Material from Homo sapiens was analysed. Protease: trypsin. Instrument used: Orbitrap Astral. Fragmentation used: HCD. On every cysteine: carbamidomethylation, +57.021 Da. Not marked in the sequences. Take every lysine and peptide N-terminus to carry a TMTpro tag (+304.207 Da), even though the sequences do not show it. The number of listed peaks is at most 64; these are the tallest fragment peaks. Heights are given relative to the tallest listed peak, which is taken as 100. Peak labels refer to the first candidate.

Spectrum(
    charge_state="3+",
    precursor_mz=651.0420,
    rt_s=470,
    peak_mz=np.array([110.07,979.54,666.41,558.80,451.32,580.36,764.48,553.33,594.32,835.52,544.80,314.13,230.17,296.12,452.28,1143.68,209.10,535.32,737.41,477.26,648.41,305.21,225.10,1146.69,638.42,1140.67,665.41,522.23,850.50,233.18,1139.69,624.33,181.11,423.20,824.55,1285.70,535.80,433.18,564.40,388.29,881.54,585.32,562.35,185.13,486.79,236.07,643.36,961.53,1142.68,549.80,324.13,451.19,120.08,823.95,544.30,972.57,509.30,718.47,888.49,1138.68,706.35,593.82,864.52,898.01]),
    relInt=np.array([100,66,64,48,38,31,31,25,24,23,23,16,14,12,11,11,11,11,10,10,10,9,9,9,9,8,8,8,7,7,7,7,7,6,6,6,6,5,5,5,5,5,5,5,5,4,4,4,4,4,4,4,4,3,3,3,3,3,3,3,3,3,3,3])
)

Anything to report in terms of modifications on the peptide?
No, none to report.

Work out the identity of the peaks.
[(451.32, "y1 +K"), (580.36, "y2 +E"), (764.48, "y4 +LA"), (835.52, "y5 +A"), (972.57, "y6 +H"), (486.79, "y6++"), (544.30, "y7++ +D"), (1285.70, "y9 +PT"), (643.36, "y9++"), (452.28, "b1 +F"), (553.33, "b2 +T"), (666.41, "b3 +L"), (864.52, "b5 +PT"), (979.54, "b6 +D"), (558.80, "b7++ +H"), (594.32, "b8++ +A"), (562.35, "y2-H2O"), (535.32, "b2-H2O"), (648.41, "b3-H2O"), (961.53, "b6-H2O"), (549.80, "b7-H2O++"), (638.42, "a3"), (181.11, "int. HA-CO"), (185.13, "int. AL"), (209.10, "int. HA"), (296.12, "int. PTD-H2O"), (314.13, "int. PTD"), (324.13, "int. DHA"), (451.19, "int. PTDH"), (522.23, "int. PTDHA"), (110.07, "immonium H"), (120.08, "immonium F"), (305.21, "cleaved tag")]

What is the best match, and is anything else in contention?
1. FTLPTDHALAEK (99%)